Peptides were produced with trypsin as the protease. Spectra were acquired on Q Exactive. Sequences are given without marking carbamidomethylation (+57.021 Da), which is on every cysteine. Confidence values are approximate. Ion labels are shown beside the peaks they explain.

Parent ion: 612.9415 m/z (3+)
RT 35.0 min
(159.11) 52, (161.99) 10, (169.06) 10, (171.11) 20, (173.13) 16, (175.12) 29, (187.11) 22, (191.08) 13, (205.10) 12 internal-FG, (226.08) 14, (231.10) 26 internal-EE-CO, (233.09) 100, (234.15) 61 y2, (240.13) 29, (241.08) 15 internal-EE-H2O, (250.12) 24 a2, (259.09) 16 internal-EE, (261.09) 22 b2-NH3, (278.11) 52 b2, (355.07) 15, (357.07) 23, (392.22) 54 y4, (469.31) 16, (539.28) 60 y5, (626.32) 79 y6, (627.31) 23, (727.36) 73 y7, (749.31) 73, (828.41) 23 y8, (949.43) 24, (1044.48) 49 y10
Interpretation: YNEEEKDTTTSFGTSK, probability 99%
Molecular formula: C77H117N19O33 | Mass error: -1.9 ppm | Intensity explained: 54% | Bond coverage: 8 of 15 | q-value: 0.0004 | Precursor neutral mass: 1835.803 Da